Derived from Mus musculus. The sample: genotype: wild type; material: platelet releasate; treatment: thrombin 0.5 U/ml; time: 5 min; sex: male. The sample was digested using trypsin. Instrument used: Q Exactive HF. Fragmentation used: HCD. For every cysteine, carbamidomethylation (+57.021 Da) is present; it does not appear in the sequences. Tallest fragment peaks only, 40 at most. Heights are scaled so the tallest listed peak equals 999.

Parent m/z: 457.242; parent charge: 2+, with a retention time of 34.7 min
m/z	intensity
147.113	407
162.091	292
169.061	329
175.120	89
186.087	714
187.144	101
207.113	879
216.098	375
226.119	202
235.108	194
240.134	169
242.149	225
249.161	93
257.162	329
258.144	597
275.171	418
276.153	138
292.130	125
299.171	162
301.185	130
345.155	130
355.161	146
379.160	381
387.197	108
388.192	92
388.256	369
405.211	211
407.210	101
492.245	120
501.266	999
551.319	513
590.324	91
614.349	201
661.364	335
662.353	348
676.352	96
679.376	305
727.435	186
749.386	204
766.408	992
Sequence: FSQYLQK
Conf.: 0.99
Also possible: none in contention
Theoretical neutral mass: 912.4705 Da; Intensity explained: 60%; Backbone bonds with an ion: 6 of 6; Protein: Albumin (Alb, P07724); Position in protein: 51-57; Neutral mass: 912.469 Da; Residues whose order the peaks leave open: none
Fragment annotation:
mz,ion
147.113,y1
207.113,a2
216.098,internal SQ
235.108,b2
242.149,internal LQ
257.162,y2-H2O
258.144,y2-NH3
275.171,y2
292.130,internal QY
345.155,b3-H2O
379.160,internal SQY
388.256,y3
405.211,internal QYL
492.245,internal SQYL
551.319,y4
662.353,y5-NH3
679.376,y5
749.386,y6-NH3
766.408,y6